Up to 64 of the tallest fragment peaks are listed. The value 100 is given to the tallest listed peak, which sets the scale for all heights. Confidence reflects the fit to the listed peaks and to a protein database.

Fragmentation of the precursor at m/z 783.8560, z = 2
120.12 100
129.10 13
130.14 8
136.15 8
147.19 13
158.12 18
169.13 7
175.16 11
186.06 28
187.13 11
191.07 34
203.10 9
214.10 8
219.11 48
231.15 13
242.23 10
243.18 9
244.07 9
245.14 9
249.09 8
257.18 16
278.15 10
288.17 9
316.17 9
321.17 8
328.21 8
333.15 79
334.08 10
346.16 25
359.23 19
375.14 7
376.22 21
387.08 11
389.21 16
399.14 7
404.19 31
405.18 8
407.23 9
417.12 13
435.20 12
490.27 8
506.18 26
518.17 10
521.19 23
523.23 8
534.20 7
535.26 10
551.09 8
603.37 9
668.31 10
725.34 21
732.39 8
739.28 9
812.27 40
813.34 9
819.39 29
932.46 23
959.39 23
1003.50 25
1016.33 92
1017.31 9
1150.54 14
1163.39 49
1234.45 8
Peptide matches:
* FANAFGFSGFNEMK, 0.99
PTMs: none; Elemental formula: C73H99N17O20S; Calculated monoisotopic mass: 1565.6973 Da; Matched intensity: 52%; Neutral mass: 1565.697 Da
Peak annotations:
120.12 100 ?
129.10 13 y1-H2O
130.14 8 ?
136.15 8 ?
147.19 13 y1
158.12 18 ?
169.13 7 ?
175.16 11 ?
186.06 28 ?
187.13 11 ?
191.07 34 a2
203.10 9 ?
214.10 8 ?
219.11 48 b2
231.15 13 ?
242.23 10 ?
243.18 9 ?
244.07 9 ?
245.14 9 ?
249.09 8 ?
257.18 16 ?
278.15 10 y2
288.17 9 ?
316.17 9 b3-NH3
321.17 8 ?
328.21 8 ?
333.15 79 b3
334.08 10 ?
346.16 25 ?
359.23 19 ?
375.14 7 ?
376.22 21 a4
387.08 11 b4-NH3
389.21 16 y3-H2O
399.14 7 ?
404.19 31 b4
405.18 8 b4 isotope
407.23 9 y3
417.12 13 ?
435.20 12 ?
490.27 8 ?
506.18 26 ?
518.17 10 ?
521.19 23 y4
523.23 8 a5
534.20 7 b5-NH3
535.26 10 ?
551.09 8 b5
603.37 9 ?
668.31 10 y5
725.34 21 y6
732.39 8 ?
739.28 9 ?
812.27 40 y7
813.34 9 y7 isotope
819.39 29 ?
932.46 23 ?
959.39 23 y8
1003.50 25 ?
1016.33 92 y9
1017.31 9 y9 isotope
1150.54 14 ?
1163.39 49 y10
1234.45 8 y11

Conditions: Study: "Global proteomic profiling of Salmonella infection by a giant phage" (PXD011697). Sample from Salmonella phage SPN3US. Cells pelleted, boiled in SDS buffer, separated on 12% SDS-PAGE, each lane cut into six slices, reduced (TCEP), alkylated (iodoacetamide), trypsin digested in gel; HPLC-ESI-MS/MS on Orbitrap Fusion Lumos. Sample details: material: cells; medium: M9CA medium with glucose. The peptides result from digestion with trypsin. Recorded on Orbitrap Fusion Lumos. Fragments were measured at unit resolution, so match them within 0.5 m/z.